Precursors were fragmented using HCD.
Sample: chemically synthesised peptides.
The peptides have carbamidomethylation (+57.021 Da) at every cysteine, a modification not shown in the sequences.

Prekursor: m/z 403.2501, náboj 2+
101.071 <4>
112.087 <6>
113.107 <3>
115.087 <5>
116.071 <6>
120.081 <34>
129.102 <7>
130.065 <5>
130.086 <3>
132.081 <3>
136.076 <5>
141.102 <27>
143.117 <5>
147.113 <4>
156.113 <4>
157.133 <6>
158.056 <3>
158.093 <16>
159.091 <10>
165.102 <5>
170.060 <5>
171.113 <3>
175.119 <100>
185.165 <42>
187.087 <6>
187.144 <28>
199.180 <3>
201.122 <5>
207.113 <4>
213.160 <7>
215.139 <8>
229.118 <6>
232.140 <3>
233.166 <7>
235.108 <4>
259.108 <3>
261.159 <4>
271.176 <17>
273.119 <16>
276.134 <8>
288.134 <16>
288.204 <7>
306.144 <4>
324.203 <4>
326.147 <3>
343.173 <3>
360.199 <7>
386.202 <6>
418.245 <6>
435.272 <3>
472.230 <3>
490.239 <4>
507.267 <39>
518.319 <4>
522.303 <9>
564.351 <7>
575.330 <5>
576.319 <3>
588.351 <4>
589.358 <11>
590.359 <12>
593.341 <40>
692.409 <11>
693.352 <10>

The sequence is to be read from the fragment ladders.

The precursor's neutral mass is 804.486 Da, given m/z 403.2501 and charge 2+.

The y ladder begins at 19.018 (water plus a proton) and is read from the C-terminus:
y1 175.119: +156.101 = R
y2 288.204: +113.085 = L/I
y3 435.272: +147.068 = F
y4 522.303: +87.031 = S
y5 593.341: +71.038 = A
y6 692.409: +99.068 = V
From the last y ion to the whole peptide (MH+): 113.08 = L/I

Assigned peptide LVASFIR, theoretical mass 804.486 Da. The masses do not tell L from I, so that choice is not read from the ladders.

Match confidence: very strong
Fragment matches:
- 175.119: y1
- 288.204: y2
- 435.272: y3
- 522.303: y4
- 593.341: y5
- 692.409: y6
- 213.160: b2
- 158.093: y1-17
- 271.176: y2-17
- 418.245: y3-17
- 575.330: y5-18
- 576.319: y5-17
- 185.165: a2
- 143.117: internal-VA-28
- 171.113: internal-VA
- 207.113: internal-SF-28
- 233.166: internal-FI-28
- 235.108: internal-SF
- 261.159: internal-FI
- 288.134: internal-ASF-18
- 306.144: internal-ASF
- 112.087: Imm-R-17
- 120.081: Imm-F